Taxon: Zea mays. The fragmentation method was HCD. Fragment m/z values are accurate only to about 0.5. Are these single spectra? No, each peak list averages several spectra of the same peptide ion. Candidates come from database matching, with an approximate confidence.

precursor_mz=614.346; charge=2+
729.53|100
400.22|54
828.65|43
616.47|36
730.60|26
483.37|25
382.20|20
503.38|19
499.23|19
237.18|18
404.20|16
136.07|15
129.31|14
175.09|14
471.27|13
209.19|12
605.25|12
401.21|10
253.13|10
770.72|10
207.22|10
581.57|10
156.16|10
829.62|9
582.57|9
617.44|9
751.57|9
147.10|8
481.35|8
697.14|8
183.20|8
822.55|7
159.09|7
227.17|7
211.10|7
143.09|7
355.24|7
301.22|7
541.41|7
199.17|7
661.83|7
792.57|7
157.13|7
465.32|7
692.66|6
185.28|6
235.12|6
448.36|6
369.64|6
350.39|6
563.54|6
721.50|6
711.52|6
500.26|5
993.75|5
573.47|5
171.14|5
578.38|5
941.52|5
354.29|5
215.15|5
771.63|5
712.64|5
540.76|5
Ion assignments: 175.09 is y1 +R, 404.20 is y4 +AAS, 503.38 is y5 +V, 616.47 is y6 +L, 729.53 is y7 +L, 828.65 is y8 +V, 483.37 is y9^2+ +H, 400.22 is b3 +FDH, 499.23 is b4 +V, 711.52 is y7-18, 382.20 is b3-18, 481.35 is b4-18, 235.12 is a2, 471.27 is a4, 605.25 is prec-18^2+, 401.21 is b3 isotope, 500.26 is b4 isotope, 617.44 is y6 isotope, 730.60 is y7 isotope, 829.62 is y8 isotope
Interpretation: FDHVLLVAASR
Match probability: 0.99
Molecular formula: C56H90N16O15
Theoretical neutral mass: 1226.6772 Da
Share of listed intensity explained: 57%
Order taken from the database: F1-D2, A8-S10